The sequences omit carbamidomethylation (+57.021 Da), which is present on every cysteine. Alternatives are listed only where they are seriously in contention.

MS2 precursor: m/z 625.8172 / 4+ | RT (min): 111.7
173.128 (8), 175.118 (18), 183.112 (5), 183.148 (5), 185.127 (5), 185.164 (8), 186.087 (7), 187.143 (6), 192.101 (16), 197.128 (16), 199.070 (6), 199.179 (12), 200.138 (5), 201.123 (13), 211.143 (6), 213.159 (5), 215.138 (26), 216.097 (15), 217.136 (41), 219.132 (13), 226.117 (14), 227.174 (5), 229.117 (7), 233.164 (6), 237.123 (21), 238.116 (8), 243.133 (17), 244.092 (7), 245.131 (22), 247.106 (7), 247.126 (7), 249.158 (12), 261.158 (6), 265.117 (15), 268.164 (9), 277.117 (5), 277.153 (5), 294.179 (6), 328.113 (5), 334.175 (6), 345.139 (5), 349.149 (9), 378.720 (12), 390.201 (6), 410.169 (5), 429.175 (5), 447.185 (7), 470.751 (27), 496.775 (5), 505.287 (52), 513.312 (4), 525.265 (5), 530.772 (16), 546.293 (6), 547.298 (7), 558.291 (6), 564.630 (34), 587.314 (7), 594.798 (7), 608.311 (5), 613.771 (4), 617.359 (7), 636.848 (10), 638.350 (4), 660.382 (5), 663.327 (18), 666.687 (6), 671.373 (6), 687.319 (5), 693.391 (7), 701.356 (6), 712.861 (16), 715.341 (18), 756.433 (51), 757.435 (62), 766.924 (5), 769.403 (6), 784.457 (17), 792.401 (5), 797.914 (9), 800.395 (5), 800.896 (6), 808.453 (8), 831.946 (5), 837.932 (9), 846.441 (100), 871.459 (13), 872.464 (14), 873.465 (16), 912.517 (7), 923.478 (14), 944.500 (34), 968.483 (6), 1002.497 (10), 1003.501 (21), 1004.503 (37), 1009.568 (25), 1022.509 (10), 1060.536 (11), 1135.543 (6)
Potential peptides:
1. YTYGQPVPGIVHVEMCRPLQR | 99%
Mods: only the fixed ones | Molecular formula: C111H174N32O30S2 | Theoretical neutral mass: 2499.2515 Da | Intensity explained: 26% | Measured neutral mass: 2499.240 Da
Ion assignments:
* 846.441 = y14^2
* 564.630 = y14^3
* 944.500 = y16^2
* 237.123 = a2
* 175.118 = y1
* 663.327 = y10^2
* 712.861 = y11^2
* 265.117 = b2
* 837.932 = y14-NH3^2
* 797.914 = y13^2
* 349.149 = int. YGQ
* 268.164 = int. PGI
* 594.798 = y9^2
* 247.106 = b2-H2O
* 294.179 = int. PVP
* 769.403 = y12^2
* 410.169 = b3-H2O
* 277.153 = y6^3
* 513.312 = y4

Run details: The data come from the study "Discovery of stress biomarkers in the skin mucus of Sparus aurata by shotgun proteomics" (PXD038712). The sample originates from Sparus aurata. Experimental condition: material: skin mucus; treatment: hypoxia. Proteolysis was carried out with trypsin. What were the spectra measured on? Q Exactive.